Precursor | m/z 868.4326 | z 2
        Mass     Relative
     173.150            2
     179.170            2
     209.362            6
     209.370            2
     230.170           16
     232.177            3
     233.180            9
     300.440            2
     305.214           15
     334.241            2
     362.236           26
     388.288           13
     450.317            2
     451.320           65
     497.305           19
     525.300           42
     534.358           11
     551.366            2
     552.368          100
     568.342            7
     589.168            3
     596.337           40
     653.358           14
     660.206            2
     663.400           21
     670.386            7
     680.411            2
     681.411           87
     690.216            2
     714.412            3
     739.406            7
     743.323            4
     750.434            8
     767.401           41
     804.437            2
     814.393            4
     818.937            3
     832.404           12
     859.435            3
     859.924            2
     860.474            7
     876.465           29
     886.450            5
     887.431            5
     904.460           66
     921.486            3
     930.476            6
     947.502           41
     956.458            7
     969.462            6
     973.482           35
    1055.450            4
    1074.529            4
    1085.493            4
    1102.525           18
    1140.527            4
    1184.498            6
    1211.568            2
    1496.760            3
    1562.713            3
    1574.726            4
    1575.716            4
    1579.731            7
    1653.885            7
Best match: [TMTpro]-GYAGNHC[Trioxidation]ETK[TMTpro] 0.90
Precursor error: +0.8 ppm | Intensity explained: 72% | Bond coverage: 9 of 9 | From protein: Lactadherin (MFGE8, Q08431) | Position in protein: 60-69 | Order not shown by the fragments: none
Labelled peaks: cleaved tag at 305.214; a_1 at 334.241; b_1 at 362.236; y_1 at 451.320; a_2 at 497.305; b_2 at 525.300; y_2-H2O at 534.358; y_2 at 552.368; a_3 at 568.342; b_3 at 596.337; b_4 at 653.358; y_3-H2O at 663.400; y_3 at 681.411; a_5 at 739.406; b_5 at 767.401; y_4-H2O at 814.393; y_4 at 832.404; p-H2O^2 at 859.435; p-NH3^2 at 859.924; a_6 at 876.465; b_6-H2O at 886.450; b_6-NH3 at 887.431; b_6 at 904.460; y_5 at 969.462; b_7 at 1055.450; y_7 at 1140.527; b_8 at 1184.498; y_8 at 1211.568

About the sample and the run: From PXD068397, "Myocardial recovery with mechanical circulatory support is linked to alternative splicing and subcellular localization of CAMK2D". The analysed material came from Homo sapiens. Cleaved with trypsin. The instrument was Q Exactive HF-X. The software merged each recognised isotope cluster into one peak at charge 1.